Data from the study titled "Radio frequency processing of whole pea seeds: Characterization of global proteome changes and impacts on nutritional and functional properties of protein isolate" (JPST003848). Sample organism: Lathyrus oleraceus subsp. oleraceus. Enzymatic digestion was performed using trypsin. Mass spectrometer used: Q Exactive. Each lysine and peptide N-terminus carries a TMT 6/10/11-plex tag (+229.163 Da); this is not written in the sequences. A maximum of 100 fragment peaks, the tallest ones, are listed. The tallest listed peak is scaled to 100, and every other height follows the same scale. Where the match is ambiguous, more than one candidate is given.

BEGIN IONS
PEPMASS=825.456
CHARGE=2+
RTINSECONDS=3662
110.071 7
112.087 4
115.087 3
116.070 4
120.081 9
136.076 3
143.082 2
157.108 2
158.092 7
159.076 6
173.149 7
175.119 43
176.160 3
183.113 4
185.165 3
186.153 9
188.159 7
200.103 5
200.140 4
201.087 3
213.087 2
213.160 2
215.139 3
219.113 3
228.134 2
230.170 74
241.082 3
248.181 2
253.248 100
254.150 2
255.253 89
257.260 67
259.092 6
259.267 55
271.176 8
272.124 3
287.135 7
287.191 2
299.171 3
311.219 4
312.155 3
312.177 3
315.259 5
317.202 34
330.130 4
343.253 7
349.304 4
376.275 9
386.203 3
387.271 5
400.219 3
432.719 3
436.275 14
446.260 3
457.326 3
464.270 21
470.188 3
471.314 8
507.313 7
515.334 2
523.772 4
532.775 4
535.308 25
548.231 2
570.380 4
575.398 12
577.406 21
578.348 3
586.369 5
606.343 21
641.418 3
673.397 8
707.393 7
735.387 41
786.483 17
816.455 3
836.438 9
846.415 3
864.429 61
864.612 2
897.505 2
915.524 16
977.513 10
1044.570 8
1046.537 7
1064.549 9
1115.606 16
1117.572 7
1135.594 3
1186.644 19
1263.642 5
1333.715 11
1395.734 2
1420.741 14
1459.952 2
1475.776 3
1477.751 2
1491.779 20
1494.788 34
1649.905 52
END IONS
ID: SFAAEEISAQVLR (99%)
Mods: only the fixed ones; Calculated mass: 1648.8987 Da; Explained intensity: 51%; Bonds covered: 11 of 12; Measured neutral mass: 1648.897 Da
Peaks accounted for: 230.17 (intact tag); 864.43 (b6); 1649.91 (precursor); 175.12 (y1); 735.39 (b5); 317.20 (b1); 535.31 (b3); 464.27 (b2); 606.34 (b4); 1186.64 (y11); 786.48 (y7); 915.52 (y8); 1115.61 (y10); 436.28 (a2); 1333.72 (y12); 977.51 (b7); 836.44 (a6); 1064.55 (b8); 120.08 (imm. F); 673.40 (y6); 271.18 (y2-NH3); 1044.57 (y9); 158.09 (y1-NH3); 1117.57 (b9-H2O); 287.14 (int SAQ); 1046.54 (b8-H2O); 507.31 (a3); 707.39 (a5); 586.37 (y5); 387.27 (y3); 1263.64 (b10); 112.09 (imm. R-NH3); 330.13 (int AEE); 578.35 (a4); 446.26 (b2-H2O); 299.17 (int AQV); 846.42 (b6-H2O); 386.20 (int SAQV); 816.46 (precursor-H2O++); 400.22 (int ISAQ); 272.12 (int AAE); 515.33 (y4); 157.11 (y1-H2O)